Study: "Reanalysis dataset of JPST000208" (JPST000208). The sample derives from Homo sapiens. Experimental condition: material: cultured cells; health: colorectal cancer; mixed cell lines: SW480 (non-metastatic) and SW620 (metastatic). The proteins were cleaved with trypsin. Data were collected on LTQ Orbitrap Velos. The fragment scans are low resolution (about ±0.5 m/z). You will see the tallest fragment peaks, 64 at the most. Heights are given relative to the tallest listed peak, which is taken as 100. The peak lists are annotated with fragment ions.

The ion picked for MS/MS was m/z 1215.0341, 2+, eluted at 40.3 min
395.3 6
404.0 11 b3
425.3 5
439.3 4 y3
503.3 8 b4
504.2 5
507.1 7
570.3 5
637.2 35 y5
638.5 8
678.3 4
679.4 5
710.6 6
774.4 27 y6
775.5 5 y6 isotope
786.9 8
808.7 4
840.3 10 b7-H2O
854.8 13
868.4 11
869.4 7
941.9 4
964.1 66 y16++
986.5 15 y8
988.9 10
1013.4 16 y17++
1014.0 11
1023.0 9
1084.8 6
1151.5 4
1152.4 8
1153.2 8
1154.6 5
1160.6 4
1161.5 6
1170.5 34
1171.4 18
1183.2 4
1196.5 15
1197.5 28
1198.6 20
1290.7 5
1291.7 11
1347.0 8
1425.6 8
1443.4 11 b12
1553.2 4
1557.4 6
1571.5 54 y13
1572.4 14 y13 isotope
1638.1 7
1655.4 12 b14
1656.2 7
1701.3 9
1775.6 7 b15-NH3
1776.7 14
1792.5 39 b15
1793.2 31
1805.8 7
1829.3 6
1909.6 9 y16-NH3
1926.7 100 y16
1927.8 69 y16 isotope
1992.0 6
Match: NC(+57.02)EVPEEPEDEDLVHPTYEK
Conf.: good
PTMs: carbamidomethylation on C2 | Elemental formula: C103H153N25O41S | Calculated monoisotopic mass: 2428.0377 Da | Precursor mass error: +6.6 ppm | Explained intensity: 55% | Backbone bonds with an ion: 7 of 19 | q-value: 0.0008 | Organism: Homo sapiens | Neutral mass: 2428.054 Da